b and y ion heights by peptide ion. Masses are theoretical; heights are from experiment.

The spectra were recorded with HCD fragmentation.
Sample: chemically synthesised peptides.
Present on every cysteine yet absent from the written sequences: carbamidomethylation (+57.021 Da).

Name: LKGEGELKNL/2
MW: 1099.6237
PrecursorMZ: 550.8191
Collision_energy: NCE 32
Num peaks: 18
132.10 90 y1
242.19 639 b2
246.14 320 y2
299.21 70 b3
374.24 350 y3
428.25 130 b4
485.27 260 b5
487.32 160 y4
494.28 749 y9++
614.31 380 b6
616.37 20 y5
673.39 170 y6
727.40 280 b7
802.43 60 y7
855.49 290 b8
859.45 999 y8
969.54 40 b9
987.55 120 y9

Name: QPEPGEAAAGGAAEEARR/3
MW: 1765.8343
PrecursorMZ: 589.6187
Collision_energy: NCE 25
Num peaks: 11
175.12 18 y1
226.12 18 b2
355.16 73 b3
458.73 109 y9++
494.25 200 y10++
529.77 454 y11++
565.29 999 y12++
629.81 164 y13++
658.32 254 y14++
706.85 727 y15++
771.37 164 y16++

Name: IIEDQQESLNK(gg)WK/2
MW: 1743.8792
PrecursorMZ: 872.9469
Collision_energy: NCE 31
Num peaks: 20
147.11 250 y1
227.18 999 b2
333.19 619 y2
356.22 230 b3
471.24 230 b4
575.33 460 y3
599.30 120 b5
689.37 669 y4
695.34 90 y10++
727.36 140 b6
759.86 220 y11++
802.46 310 y5
816.40 180 y12++
856.40 100 b7
889.49 959 y6
1018.53 939 y7
1146.59 440 y8
1274.65 180 y9
1389.68 350 y10
1518.72 390 y11

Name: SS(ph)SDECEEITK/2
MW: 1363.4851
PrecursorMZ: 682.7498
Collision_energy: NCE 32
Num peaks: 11
147.11 420 y1
248.16 939 y2
255.04 90 b2
361.24 370 y3
490.29 290 y4
512.22 50 y8++
619.33 350 y5
779.36 999 y6
908.40 599 y7
1023.43 649 y8
1110.46 150 y9

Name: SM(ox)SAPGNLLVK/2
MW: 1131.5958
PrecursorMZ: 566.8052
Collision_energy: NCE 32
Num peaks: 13
147.11 80 y1
235.07 470 b2
246.18 60 y2
322.11 190 b3
359.27 60 y3
370.74 100 y7++
393.14 40 b4
472.35 30 y4
586.39 20 y5
643.41 50 y6
740.47 999 y7
811.50 140 y8
898.54 450 y9

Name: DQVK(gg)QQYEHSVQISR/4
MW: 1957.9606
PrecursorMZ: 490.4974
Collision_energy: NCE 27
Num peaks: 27
175.12 70 y1
188.12 10 y3++
244.09 919 b2
252.15 10 y4++
262.15 220 y2
293.15 120 b4++
343.16 170 b3
357.18 60 b5++
375.24 350 y3
413.73 360 y7++
458.90 20 y11+++
478.25 190 y8++
503.29 390 y4
539.61 410 y12+++
559.78 779 y9++
566.61 90 b13+++
572.63 999 y13+++
585.30 100 b4
602.36 140 y5
623.81 370 y10++
687.84 300 y11++
689.39 330 y6
713.36 40 b5
728.84 40 b11++
808.91 60 y12++
826.45 130 y7
955.50 30 y8

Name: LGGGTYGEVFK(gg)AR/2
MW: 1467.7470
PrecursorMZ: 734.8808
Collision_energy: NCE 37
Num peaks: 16
171.11 100 b2
175.12 220 y1
228.13 70 b3
246.16 110 y2
285.16 40 b4
386.20 50 b5
488.29 140 y3
635.36 320 y4
734.43 649 y5
863.47 220 y6
920.49 999 y7
1083.56 589 y8
1184.61 90 y9
1241.63 80 y10
1298.65 70 y11
1355.67 170 y12

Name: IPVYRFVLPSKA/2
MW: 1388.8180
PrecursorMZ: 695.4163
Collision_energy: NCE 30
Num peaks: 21
211.14 160 b2
218.15 240 y2
305.18 40 y3
310.21 80 b3
402.23 739 y4
438.26 90 b7++
473.28 40 b4
494.80 60 b8++
515.32 120 y5
543.33 60 b9++
586.84 60 b10++
638.87 819 y11++
650.89 80 b11++
776.45 40 b6
875.51 599 b7
917.56 100 y8
988.60 999 b8
1080.62 130 y9
1172.68 220 b10
1179.69 90 y10
1276.74 110 y11

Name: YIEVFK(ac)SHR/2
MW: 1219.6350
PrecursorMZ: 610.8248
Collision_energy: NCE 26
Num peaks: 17
175.12 80 y1
277.15 340 b2
312.18 50 y2
358.70 40 y5++
399.21 140 y3
406.20 310 b3
408.23 50 y6++
472.75 360 y7++
505.27 60 b4
529.29 200 y8++
569.32 190 y4
652.33 20 b5
716.38 509 y5
815.45 390 y6
944.49 999 y7
1046.53 20 b8
1057.58 40 y8

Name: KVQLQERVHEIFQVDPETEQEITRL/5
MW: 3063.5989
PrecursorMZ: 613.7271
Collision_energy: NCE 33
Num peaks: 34
132.10 140 y1
228.17 30 b2
251.67 50 y4++
288.20 230 y2
356.23 20 b3
373.55 30 b9+++
380.22 60 y6++
389.25 769 y3
416.57 170 b10+++
454.26 110 b11+++
469.31 20 b4
491.30 20 b8++
495.27 20 y8++
502.33 899 y4
503.28 80 b12+++
545.97 480 b13+++
559.83 190 b9++
578.99 60 b14+++
608.31 100 y10++
617.34 599 b15+++
624.35 649 b10++
631.38 999 y5
649.69 30 b16+++
680.89 599 b11++
692.70 20 b17+++
754.42 480 b12++
759.44 589 y6
818.45 519 b13++
867.99 170 b14++
888.48 120 y7
925.50 839 b15++
981.58 30 b8
989.53 80 y8
1038.55 60 b17++

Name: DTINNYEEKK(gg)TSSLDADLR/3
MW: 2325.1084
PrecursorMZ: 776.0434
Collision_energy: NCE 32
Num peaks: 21
175.12 190 y1
217.08 310 b2
288.20 999 y2
330.17 40 b3
474.27 200 y4
589.29 210 y5
610.32 40 y10++
674.36 110 y11++
702.38 150 y6
738.89 60 y12++
789.41 280 y7
803.41 80 y13++
876.44 519 y8
884.94 190 y14++
941.96 180 y15++
977.49 559 y9
998.98 330 y16++
1055.52 80 y17++
1107.50 70 b9
1219.63 250 y10
1347.72 60 y11

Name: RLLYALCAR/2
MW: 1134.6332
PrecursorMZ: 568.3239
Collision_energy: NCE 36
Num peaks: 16
175.12 769 y1
246.16 120 y2
270.19 30 b2
365.73 40 b6++
383.28 130 b3
406.19 90 y3
519.27 140 y4
546.34 190 b4
590.31 310 y5
617.38 619 b5
730.46 699 b6
753.37 639 y6
866.46 979 y7
890.49 340 b7
961.53 190 b8
979.54 999 y8

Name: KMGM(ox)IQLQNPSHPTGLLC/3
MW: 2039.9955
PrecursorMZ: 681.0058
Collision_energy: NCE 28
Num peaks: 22
179.05 999 y1
292.13 260 y2
353.17 40 b6++
399.20 40 y7++
409.72 20 b7++
464.20 20 b4
530.77 10 b9++
577.28 60 b5
660.34 30 y6
691.34 60 b12++
705.34 100 b6
790.39 20 b14++
797.40 20 y7
818.43 50 b7
818.90 60 b15++
875.44 230 b16++
931.98 150 b17++
946.48 20 b8
981.48 90 y9
1060.53 30 b9
1095.53 50 y10
1381.67 30 b12

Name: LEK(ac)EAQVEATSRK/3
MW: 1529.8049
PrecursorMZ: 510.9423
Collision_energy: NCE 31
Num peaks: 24
147.11 150 y1
243.13 230 b2
281.67 130 y5++
307.16 40 b5++
346.19 120 y6++
371.19 200 b6++
390.25 140 y3
395.72 110 y7++
413.24 260 b3
491.29 410 y4
495.27 140 y9++
542.28 260 b4
559.79 230 y10++
562.33 859 y5
613.32 380 b5
644.85 999 y11++
691.37 959 y6
709.37 509 y12++
741.38 350 b6
790.44 490 y7
840.45 100 b7
918.50 100 y8
989.54 190 y9
1118.58 60 y10